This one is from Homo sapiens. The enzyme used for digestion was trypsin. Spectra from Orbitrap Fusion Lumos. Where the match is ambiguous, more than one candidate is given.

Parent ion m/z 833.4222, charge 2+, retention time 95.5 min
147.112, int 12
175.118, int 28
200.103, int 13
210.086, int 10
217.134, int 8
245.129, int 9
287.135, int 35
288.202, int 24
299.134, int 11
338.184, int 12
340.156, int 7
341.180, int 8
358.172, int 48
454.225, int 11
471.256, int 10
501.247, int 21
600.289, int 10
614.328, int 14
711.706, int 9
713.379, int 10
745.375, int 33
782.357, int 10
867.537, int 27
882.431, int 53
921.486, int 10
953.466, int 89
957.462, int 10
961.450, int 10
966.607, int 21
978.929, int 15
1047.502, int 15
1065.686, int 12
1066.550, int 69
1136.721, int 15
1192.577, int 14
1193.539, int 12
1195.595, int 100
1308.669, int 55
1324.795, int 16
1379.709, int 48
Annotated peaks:
m/z 175.118: y1
m/z 338.184: y2
m/z 501.247: y3
m/z 614.328: y4
m/z 745.375: y5
m/z 882.431: y6
m/z 953.466: y7
m/z 1066.550: y8
m/z 1195.595: y9
m/z 1308.669: y10
m/z 1379.709: y11
m/z 287.135: b3
m/z 358.172: b4
m/z 471.256: b5
m/z 600.289: b6
m/z 713.379: b7
m/z 921.486: b9
m/z 340.156: b4-H2O
m/z 454.225: b5-NH3
m/z 200.103: AQ internal
Putative peptide: SAQALELAHMLYYR
How sure: near certain
Molecular formula: C75H116N20O21S | Calculated monoisotopic mass: 1664.8345 Da | Precursor mass error: -2.8 ppm | Bonds covered: 11 of 13 | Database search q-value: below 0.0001 | Source protein: Transmembrane protein 143 (TMEM143, Q96AN5) | Residues: 332-345 | Species: Homo sapiens | Precursor neutral mass: 1664.830 Da | Order not fixed by the main ion series: S1-Q3